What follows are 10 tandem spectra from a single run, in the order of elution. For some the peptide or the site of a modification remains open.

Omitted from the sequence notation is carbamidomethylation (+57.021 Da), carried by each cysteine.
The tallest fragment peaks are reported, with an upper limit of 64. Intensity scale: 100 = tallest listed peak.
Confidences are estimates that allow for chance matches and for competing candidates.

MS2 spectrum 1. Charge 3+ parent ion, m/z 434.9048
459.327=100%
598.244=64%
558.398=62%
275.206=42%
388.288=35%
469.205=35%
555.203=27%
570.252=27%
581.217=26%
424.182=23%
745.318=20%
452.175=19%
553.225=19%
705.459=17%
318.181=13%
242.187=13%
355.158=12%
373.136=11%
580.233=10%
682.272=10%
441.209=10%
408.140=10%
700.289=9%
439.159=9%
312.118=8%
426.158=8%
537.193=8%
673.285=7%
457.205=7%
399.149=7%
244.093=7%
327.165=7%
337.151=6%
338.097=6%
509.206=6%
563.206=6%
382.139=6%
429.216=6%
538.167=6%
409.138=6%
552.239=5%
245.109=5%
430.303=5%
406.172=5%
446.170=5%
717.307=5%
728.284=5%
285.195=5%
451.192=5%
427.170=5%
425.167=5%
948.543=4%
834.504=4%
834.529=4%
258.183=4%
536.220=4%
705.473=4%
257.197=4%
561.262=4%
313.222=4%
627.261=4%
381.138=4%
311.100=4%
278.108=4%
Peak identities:
- int(LK), 242.187
- int(EN), 244.093
- y2-H2O+, 257.197
- y2-NH3+, 258.183
- y2+, 275.206
- int(ALK), 313.222
- int(FVA), 318.181
- a4+, 327.165
- b4-H2O+, 337.151
- b4+, 355.158
- int(ENE), 373.136
- y3+, 388.288
- a5+, 441.209
- b5-H2O+, 451.192
- b5-NH3+, 452.175
- y4+, 459.327
- b5+, 469.205
- y5+, 558.398
- a6+, 570.252
- b6-H2O+, 580.233
- b6-NH3+, 581.217
- b6+, 598.244
- y6+, 705.459
- b7-NH3+, 728.284
- b7+, 745.318
- y7+, 834.504
- y8+, 948.543
Best candidate: AT[-18.0106]AENEFVALKK
Confidence: moderate
Other possibilities: ATAE[-18.0106]NEFVALKK, very low

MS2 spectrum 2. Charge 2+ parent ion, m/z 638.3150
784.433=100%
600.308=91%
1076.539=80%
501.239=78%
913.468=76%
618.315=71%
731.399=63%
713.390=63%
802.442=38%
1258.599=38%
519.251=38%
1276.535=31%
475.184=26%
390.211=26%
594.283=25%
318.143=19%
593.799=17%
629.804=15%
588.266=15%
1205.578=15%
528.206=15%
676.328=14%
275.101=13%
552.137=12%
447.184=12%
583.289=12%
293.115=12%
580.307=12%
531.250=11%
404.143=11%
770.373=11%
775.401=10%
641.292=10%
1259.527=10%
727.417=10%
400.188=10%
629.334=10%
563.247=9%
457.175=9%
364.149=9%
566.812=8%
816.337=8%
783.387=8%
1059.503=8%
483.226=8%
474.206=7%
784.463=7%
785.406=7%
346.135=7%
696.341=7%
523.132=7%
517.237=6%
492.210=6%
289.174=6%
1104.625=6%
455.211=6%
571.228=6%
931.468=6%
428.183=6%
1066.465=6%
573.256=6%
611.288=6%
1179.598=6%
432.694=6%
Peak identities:
- int(YE-H2O), 275.101
- int(YE), 293.115
- b3-NH3+, 346.135
- int(YEA), 364.149
- y3+, 390.211
- b4-H2O+, 474.206
- b4-NH3+, 475.184
- y4-H2O+, 483.226
- b4+, 492.210
- y4+, 501.239
- b5+, 563.247
- y5-NH3+, 583.289
- y10-H2O++, 593.799
- y10-NH3++, 594.283
- y5+, 600.308
- precursor-NH3++, 629.804
- b6+, 676.328
- y6+, 713.390
- b7+, 775.401
- y7+, 784.433
- y8+, 913.468
- y9-NH3+, 1059.503
- y9+, 1076.539
Best candidate: AQYEALVE[-18.0106]TNR
Confidence: high

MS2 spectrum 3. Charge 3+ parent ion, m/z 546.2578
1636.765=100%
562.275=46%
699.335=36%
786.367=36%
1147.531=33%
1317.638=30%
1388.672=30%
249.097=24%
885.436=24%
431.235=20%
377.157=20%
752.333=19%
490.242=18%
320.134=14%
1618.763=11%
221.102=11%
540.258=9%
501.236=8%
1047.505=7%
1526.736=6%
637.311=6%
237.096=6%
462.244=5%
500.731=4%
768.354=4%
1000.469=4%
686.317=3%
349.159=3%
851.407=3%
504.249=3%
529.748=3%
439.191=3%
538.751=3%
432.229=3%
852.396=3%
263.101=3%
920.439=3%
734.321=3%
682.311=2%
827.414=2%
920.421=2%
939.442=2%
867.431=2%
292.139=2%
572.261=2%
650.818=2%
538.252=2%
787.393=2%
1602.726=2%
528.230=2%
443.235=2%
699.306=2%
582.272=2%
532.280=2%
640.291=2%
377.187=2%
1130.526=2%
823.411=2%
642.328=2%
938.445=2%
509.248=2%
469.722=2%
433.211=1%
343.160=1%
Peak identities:
- a2+, 221.102
- b2+, 249.097
- int(FD), 263.101
- a3+, 292.139
- b3+, 320.134
- a4+, 349.159
- b4+, 377.157
- y4+, 431.235
- int(GLFD), 433.211
- int(DVSH), 439.191
- a5+, 462.244
- b9++, 469.722
- b5+, 490.242
- y9++, 500.731
- y14+++, 509.248
- b10++, 538.252
- precursor-H2O+++, 540.258
- y5+, 562.275
- b6+, 637.311
- y12-NH3++, 650.818
- y6-NH3+, 682.311
- y13-NH3++, 686.317
- y6+, 699.335
- b7-H2O+, 734.321
- b7+, 752.333
- y7-H2O+, 768.354
- y7+, 786.367
- a8+, 823.411
- b8+, 851.407
- y8-H2O+, 867.431
- y8+, 885.436
- b9-H2O+, 920.421
- b9+, 938.445
- y9+, 1000.469
- y10+, 1147.531
- y12+, 1317.638
- y13+, 1388.672
- precursor+, 1636.765
Best candidate: [-18.0106]-EHAGLFDVSHMGQAR
Confidence: moderate

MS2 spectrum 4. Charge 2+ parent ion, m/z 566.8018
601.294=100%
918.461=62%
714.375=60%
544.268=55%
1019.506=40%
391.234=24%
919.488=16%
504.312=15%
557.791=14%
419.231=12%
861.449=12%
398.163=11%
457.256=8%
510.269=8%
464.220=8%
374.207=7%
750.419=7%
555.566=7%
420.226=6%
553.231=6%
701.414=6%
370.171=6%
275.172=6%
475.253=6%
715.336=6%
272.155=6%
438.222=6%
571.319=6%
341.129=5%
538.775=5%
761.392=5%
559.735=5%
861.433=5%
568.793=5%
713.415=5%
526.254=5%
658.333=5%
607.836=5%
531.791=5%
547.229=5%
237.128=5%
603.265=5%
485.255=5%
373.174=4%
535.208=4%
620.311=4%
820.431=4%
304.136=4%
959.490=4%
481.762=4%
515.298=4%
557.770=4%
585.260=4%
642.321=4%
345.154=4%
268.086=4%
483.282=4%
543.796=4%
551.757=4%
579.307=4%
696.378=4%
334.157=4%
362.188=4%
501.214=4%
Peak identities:
- y3+, 275.172
- a4+, 391.234
- b4+, 419.231
- y11++, 510.269
- y6+, 544.268
- precursor-H2O++, 557.791
- b6-H2O+, 571.319
- y7+, 601.294
- y8+, 714.375
- y9+, 861.449
- y10+, 918.461
- y11+, 1019.506
Best candidate: ITGFLGPN[+0.9840]GAGK
Confidence: high

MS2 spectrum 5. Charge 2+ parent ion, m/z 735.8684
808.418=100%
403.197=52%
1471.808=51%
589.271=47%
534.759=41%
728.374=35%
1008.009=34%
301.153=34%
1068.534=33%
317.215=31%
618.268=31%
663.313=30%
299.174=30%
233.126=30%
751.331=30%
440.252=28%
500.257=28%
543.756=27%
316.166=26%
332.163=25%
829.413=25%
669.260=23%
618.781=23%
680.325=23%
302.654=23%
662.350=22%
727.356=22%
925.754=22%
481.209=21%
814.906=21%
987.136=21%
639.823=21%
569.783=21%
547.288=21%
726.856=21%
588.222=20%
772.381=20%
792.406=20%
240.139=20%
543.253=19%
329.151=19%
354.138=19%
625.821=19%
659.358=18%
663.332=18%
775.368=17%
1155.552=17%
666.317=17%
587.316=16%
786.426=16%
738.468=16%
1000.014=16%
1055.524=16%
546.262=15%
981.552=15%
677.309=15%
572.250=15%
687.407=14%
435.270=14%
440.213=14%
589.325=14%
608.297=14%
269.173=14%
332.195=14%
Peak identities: -
Best candidate: not identified

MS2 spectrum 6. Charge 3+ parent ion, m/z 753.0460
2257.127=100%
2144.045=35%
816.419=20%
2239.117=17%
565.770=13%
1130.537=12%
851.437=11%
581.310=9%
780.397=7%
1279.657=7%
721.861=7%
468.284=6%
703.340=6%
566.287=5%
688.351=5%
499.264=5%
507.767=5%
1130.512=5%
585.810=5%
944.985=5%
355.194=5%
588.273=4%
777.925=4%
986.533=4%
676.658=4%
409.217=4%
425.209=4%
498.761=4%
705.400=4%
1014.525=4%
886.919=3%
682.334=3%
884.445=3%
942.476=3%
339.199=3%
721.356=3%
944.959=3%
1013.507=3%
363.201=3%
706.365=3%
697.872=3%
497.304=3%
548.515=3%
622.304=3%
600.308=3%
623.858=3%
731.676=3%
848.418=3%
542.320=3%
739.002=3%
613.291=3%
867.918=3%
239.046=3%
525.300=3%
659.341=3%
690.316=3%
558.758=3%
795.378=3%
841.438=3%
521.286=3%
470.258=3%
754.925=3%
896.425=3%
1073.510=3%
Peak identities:
- int(PSAV), 355.194
- b5+, 468.284
- a6+, 497.304
- b6+, 525.300
- y10++, 565.770
- y11++, 622.304
- y5+, 659.341
- y13++, 721.356
- b8+, 816.419
- y16-NH3++, 886.919
- y17++, 944.959
- b10+, 1014.525
- y10+, 1130.537
- y20+, 2144.045
- precursor+, 2257.127
Best candidate: IPSAVGYQPTLAT[-18.0106]EMGNLQER
Confidence: very low
Other possibilities: IPSAVGYQPTLATE[-18.0106]MGNLQER, very low

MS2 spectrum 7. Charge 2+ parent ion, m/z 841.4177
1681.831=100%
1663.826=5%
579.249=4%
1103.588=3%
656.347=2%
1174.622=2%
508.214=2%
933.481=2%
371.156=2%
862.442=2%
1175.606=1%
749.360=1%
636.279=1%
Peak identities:
- b4+, 371.156
- b5+, 508.214
- b6+, 579.249
- b7+, 636.279
- y12++, 656.347
- b8+, 749.360
- y7+, 862.442
- y8+, 933.481
- y10+, 1103.588
- y11+, 1174.622
- precursor+, 1681.831
Best candidate: PGTDHAGIATQMVVER
Confidence: high

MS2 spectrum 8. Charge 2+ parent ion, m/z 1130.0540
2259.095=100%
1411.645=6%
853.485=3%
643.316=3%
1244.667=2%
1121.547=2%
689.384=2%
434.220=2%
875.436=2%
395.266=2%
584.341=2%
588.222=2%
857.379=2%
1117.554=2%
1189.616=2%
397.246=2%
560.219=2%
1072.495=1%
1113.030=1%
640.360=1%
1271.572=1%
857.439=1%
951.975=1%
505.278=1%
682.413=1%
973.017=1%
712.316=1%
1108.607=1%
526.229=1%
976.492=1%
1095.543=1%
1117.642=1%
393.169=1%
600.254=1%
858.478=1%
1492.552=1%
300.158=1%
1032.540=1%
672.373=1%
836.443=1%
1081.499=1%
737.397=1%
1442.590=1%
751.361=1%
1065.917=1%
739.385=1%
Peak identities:
- y4+, 434.220
- b7+, 600.254
- y7+, 689.384
- b9+, 857.379
- y9-H2O+, 857.439
- y9+, 875.436
- y19++, 951.975
- y11+, 1117.554
- precursor-NH3++, 1121.547
- b13+, 1271.572
- precursor+, 2259.095
Best candidate: LGGEEGGEQTLAQ[+0.9840]LDAAIAEASK
Confidence: moderate
Other possibilities: LGGEEGGEQ[+0.9840]TLAQLDAAIAEASK, very low

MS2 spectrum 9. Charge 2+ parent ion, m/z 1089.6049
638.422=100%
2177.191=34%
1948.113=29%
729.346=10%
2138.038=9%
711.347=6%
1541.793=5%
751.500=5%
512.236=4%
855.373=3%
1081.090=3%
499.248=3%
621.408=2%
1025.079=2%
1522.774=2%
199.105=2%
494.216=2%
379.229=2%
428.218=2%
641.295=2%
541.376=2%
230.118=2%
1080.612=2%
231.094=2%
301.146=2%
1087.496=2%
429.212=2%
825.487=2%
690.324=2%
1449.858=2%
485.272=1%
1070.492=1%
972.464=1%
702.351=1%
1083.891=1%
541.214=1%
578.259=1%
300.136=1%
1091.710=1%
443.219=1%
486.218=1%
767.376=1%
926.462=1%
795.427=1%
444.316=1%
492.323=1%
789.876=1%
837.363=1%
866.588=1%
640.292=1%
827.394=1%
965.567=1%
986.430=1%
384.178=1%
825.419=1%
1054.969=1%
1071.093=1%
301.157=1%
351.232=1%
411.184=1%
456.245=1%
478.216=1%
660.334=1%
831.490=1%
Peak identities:
- int(TP), 199.105
- b2+, 231.094
- b4-H2O+, 411.184
- y4+, 444.316
- int(DLNL), 456.245
- int(PTTQA), 499.248
- b5-H2O+, 512.236
- y5+, 541.376
- y6-NH3+, 621.408
- y6+, 638.422
- b6-H2O+, 640.292
- b7+, 729.346
- y7+, 751.500
- b9-H2O+, 855.373
- y19-H2O++, 965.567
- b10+, 972.464
- y20++, 1025.079
- precursor-H2O++, 1080.612
- precursor-NH3++, 1081.090
- b11+, 1087.496
- y10+, 1091.710
- y14+, 1449.858
- b15-H2O+, 1522.774
- y19+, 1948.113
Best candidate: Q[+0.9840]TPTTQAGSVDLNLIPPALIK
Confidence: moderate
Other possibilities: QTPTTQ[+0.9840]AGSVDLNLIPPALIK, very low

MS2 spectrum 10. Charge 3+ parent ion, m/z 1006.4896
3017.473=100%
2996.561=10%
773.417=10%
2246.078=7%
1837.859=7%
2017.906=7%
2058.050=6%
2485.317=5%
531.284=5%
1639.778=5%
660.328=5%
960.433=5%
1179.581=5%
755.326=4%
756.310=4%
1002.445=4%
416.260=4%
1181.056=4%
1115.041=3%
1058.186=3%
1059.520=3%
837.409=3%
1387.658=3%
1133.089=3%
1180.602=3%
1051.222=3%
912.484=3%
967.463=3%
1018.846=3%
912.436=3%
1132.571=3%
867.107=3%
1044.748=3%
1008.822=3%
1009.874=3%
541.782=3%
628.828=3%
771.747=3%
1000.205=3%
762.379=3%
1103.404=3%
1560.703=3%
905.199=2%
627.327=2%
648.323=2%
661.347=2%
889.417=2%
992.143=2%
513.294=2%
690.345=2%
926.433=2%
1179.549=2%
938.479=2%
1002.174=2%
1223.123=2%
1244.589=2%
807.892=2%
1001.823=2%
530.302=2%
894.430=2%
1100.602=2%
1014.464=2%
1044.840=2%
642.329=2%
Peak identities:
- y4+, 416.260
- y5+, 531.284
- y10-H2O++, 541.782
- y6+, 660.328
- b7+, 755.326
- y7+, 773.417
- y18-H2O++, 967.463
- b11+, 1179.581
- y21-NH3+, 2246.078
Best candidate: THTQDATPLTLGQEFGGYAQQIEN[+0.9840]GIAR
Confidence: low

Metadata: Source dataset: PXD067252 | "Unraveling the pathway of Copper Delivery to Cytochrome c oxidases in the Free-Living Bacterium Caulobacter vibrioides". The sample was taken from Caulobacter vibrioides NA1000. Recorded for this sample: strain: NA1000; material: whole cells. Digestion: trypsin. The mass spectrometer was timsTOF Pro.